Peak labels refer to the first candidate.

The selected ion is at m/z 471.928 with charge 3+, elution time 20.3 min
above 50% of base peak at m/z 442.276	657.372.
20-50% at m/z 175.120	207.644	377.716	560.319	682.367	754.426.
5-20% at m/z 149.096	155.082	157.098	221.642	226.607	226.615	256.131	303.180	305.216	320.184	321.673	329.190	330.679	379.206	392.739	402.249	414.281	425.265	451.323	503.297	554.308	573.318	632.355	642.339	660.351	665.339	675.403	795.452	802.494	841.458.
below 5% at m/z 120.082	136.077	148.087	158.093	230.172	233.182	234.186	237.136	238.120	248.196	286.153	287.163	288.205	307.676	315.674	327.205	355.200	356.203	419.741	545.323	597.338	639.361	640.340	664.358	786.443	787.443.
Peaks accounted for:
155.082 → internal PG
158.093 → y1-NH3
175.120 → y1
221.642 → b1++
238.120 → internal PGT-H2O
256.131 → internal PGT
286.153 → y3-NH3
287.163 → b2++
303.180 → y3
305.216 → whole tag
320.184 → y7-H2O++
321.673 → b3-H2O++
329.190 → y7++
330.679 → b3++
355.200 → internal PGTV
377.716 → y8++
379.206 → b4++
402.249 → y4
414.281 → a1
442.276 → b1
503.297 → y5
545.323 → a2
560.319 → y6
573.318 → b2
632.355 → a3
639.361 → y7-H2O
640.340 → y7-NH3
642.339 → b3-H2O
657.372 → y7
660.351 → b3
754.426 → y8
841.458 → y9
Matches:
1. (tmtpro)-HMSPPGTVAGR (99%)
Modifications: a TMTpro tag on the N-terminus; Formula: C54[13C]7H101N17[15N]2O17S; Share of listed intensity explained: 71%; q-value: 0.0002; Protein match: B-cell linker protein (Blnk, Q9QUN3); Protein positions: 218-228; Organism: Mus musculus; Order not fixed by the main ion series: A9-G10

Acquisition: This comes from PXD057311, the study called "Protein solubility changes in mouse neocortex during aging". The sample material stems from Mus musculus. Proteins were proteolysed with trypsin. Measured on Orbitrap Exploris 480 (HCD).